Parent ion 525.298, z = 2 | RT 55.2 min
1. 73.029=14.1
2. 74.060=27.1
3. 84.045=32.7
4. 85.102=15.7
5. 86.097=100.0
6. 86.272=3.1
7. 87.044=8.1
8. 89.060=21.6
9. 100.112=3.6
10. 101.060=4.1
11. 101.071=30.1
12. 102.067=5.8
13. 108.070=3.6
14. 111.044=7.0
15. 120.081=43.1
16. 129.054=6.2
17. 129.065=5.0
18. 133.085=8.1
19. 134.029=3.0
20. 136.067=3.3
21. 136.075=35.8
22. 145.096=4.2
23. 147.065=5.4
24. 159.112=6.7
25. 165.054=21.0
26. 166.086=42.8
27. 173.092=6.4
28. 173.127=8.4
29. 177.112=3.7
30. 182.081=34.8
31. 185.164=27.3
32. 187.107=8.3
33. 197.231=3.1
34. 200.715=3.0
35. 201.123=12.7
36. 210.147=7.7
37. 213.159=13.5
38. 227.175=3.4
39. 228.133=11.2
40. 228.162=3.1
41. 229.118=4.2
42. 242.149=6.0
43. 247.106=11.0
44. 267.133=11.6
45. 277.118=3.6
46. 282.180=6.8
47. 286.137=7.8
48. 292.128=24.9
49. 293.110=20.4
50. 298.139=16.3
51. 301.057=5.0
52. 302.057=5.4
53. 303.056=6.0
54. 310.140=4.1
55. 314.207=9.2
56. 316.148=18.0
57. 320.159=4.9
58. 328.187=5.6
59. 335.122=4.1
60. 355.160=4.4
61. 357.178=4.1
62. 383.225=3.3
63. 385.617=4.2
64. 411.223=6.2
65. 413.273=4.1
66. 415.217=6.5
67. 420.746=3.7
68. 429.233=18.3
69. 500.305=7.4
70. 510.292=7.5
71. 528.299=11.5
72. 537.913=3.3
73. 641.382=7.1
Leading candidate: VLDSLLVQY
Chance of being right: 99%
Molecular formula: C49H80N10O15 | Matched intensity: 50% | Precursor neutral mass: 1048.581 Da
Fragment assignments:
| m/z | ion |
|---|---|
| 86.097 | Imm-L/I |
| 136.075 | Imm-Y |
| 182.081 | y1 |
| 84.045 | Imm-Q-NH3 |
| 101.071 | Imm-Q |
| 185.164 | a2 |
| 292.128 | y2-H2O |
| 293.110 | y2-NH3 |
| 429.233 | internal LDSL |
| 316.148 | internal LDS |
| 298.139 | internal LDS-H2O |
| 213.159 | b2 |
| 528.299 | b5 |
| 314.207 | internal SLL |
| 510.292 | b5-H2O |
| 500.305 | a5 |
| 641.382 | b6 |
| 415.217 | b4 |
| 328.187 | b3 |
| 413.273 | internal SLLV |
| 310.140 | y2 |

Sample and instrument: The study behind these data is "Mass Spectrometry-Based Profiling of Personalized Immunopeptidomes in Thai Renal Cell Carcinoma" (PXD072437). Organism of origin: Homo sapiens. Sample conditions: material: kidney tumour tissue; clinical group: renal cell carcinoma; extract: HLA class I immunopeptides (W6/32 immunoprecipitation); fraction: 6. The peptides under study were measured in the absence of a protease digestion step. MS/MS acquired on Q Exactive HF.